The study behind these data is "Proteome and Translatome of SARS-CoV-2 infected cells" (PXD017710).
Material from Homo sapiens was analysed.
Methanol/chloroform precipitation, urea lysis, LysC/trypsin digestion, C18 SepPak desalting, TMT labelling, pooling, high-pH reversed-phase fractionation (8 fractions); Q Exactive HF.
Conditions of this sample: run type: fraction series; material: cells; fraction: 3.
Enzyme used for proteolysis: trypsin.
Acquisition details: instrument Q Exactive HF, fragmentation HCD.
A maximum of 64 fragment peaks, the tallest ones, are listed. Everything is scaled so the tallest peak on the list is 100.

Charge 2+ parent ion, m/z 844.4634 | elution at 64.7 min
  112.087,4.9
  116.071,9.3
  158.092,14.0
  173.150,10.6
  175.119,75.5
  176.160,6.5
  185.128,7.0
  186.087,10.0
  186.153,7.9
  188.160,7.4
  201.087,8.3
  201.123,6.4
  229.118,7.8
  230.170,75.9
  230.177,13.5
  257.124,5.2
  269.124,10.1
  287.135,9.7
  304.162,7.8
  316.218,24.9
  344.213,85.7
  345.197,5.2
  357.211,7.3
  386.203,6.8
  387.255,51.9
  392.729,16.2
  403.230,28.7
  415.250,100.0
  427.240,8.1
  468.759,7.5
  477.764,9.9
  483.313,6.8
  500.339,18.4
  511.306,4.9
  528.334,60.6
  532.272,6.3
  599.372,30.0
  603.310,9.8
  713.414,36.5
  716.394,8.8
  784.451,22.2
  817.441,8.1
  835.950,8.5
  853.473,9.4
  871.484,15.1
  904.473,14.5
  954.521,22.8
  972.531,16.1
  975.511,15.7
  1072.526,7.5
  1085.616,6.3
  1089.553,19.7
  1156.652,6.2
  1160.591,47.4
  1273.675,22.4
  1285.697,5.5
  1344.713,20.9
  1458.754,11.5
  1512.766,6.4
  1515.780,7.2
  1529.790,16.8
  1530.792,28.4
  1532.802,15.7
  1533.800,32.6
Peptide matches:
* [TMT6plex]-NAIANASTLAEVER (confidence 99%)
PTMs: a TMT 6/10/11-plex tag on the N-terminus
Formula: C68[13C]4H123N20[15N]O25
Monoisotopic mass: 1686.9104 Da
Error: +1.1 ppm
Matched intensity: 80%
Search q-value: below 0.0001
From protein: U2 small nuclear ribonucleoprotein A' (SNRPA1, P09661)
Species: Homo sapiens
Precursor neutral mass: 1686.912 Da
Order not shown by the fragments: none
Annotated peaks: 175.119 [y1] | 304.162 [y2] | 403.230 [y3] | 532.272 [y4] | 603.310 [y5] | 716.394 [y6] | 817.441 [y7] | 904.473 [y8] | 975.511 [y9] | 1089.553 [y10] | 1160.591 [y11] | 1273.675 [y12] | 1344.713 [y13] | 344.213 [b1] | 415.250 [b2] | 528.334 [b3] | 599.372 [b4] | 713.414 [b5] | 784.451 [b6] | 871.484 [b7] | 972.531 [b8] | 1085.616 [b9] | 1156.652 [b10] | 1285.697 [b11] | 158.092 [y1-NH3] | 287.135 [y2-NH3] | 386.203 [y3-NH3] | 1072.526 [y10-NH3] | 511.306 [b3-NH3] | 853.473 [b7-H2O] | 954.521 [b8-H2O] | 316.218 [a1] | 387.255 [a2] | 500.339 [a3] | 835.950 [p-NH3²⁺] | 185.128 [internal AI] | 186.087 [internal AN] | 201.087 [internal AE] | 201.123 [internal EV-CO] | 229.118 [internal EV] | 257.124 [internal ANA] | 112.087 [immonium R-NH3] | 230.170 [intact tag]